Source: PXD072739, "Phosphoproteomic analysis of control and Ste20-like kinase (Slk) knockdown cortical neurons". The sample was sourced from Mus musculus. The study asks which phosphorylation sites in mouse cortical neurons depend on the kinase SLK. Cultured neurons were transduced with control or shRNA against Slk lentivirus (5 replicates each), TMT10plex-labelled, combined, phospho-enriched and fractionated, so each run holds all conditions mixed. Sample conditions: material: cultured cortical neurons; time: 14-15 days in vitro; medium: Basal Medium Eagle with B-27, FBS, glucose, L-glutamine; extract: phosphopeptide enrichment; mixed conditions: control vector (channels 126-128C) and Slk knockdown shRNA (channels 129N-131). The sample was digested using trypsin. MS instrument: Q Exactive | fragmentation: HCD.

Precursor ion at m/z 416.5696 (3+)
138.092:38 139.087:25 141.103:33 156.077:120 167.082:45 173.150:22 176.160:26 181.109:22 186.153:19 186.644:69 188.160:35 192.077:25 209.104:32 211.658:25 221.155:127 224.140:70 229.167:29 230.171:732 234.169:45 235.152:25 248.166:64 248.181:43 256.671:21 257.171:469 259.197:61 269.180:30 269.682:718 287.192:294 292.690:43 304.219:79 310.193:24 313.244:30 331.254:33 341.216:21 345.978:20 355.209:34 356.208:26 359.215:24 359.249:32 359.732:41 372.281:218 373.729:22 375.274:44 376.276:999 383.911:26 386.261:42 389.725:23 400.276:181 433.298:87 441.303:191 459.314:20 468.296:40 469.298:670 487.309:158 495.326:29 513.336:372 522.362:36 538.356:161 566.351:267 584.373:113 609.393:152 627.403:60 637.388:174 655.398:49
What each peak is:
376.276: y1 +K(+229.16)
513.336: y2 +H
257.171: y2 2+
584.373: y3 +A
292.690: y3 2+
341.216: y4 2+ +P
287.192: b1 +(+229.16)-G
400.276: b2 +I
359.249: y1-NH3
495.326: y2-H2O
469.298: b3-H3PO4
566.351: b4-H3PO4
637.388: b5-H3PO4
259.197: a1
372.281: a2
383.911: p-H3PO4 3+
181.109: int. AH-CO
209.104: int. AH
230.171: whole tag
Suggested sequence: (+229.16)-GIS(+79.97)PAHK(+229.16) [secure]
Monoisotopic mass: 1246.6841 Da
Error: +2.3 ppm
Share of listed intensity explained: 61%
Cleavages seen: 6 of 6
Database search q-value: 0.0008